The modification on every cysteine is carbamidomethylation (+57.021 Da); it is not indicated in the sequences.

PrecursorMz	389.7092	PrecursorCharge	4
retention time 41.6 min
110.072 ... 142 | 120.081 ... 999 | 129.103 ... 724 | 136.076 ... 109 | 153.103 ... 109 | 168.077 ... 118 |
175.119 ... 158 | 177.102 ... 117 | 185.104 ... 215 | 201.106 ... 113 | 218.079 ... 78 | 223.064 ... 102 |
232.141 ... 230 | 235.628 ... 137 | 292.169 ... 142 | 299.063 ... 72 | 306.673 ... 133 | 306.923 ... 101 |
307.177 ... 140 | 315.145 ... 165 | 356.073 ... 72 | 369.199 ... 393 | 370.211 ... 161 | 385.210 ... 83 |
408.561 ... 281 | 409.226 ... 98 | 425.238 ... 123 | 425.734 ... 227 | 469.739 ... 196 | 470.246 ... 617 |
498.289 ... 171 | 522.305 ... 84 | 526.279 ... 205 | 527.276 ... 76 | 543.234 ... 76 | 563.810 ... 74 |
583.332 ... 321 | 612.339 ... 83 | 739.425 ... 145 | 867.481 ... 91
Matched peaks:
* 120.081 = imm(F)
* 470.246 = y4
* 369.199 = y3
* 583.332 = y5
* 408.561 = y11 3+
* 232.141 = y2
* 425.734 = y8-NH3 2+
* 185.104 = y3 2+
* 498.289 = y9 2+
* 315.145 = b3-H2O
* 370.211 = y7 2+
* 175.119 = y1
* 739.425 = y7
* 110.072 = imm(H)
* 292.169 = y5 2+
* 235.628 = y4 2+
* 306.673 = y11 4+
* 425.238 = y8-H2O 2+
* 168.077 = b2-H2O
* 306.923 = y11 4+ isotope
* 867.481 = y8
* 385.210 = prec-H2O 4+
* 612.339 = y11 2+
* 543.234 = b5-H2O
* 563.810 = y10 2+
Peptide matches: {"QGFPMKQGVLTHGR": "very strong"}
Chemical formula: C68H110N22O18S
Monoisotopic mass: 1554.8089 Da
Precursor mass error: -0.8 ppm
Share of listed intensity explained: 70%
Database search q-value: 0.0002
Protein: Small ribosomal subunit protein eS6 (RPS6, P62753)
Position in protein: 59-72
Organism: Homo sapiens
Stretches of unproven order: Q1-F3, G8-V9

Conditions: Derived from Homo sapiens. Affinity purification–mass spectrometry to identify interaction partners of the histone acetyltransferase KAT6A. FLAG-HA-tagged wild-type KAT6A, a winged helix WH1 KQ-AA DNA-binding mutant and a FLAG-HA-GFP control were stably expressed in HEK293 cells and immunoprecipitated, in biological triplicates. Conditions of this sample: strain: HEK293; material: cells; extract: FLAG immunoprecipitation. Protease: trypsin. How were the spectra acquired? On Q Exactive HF, using HCD.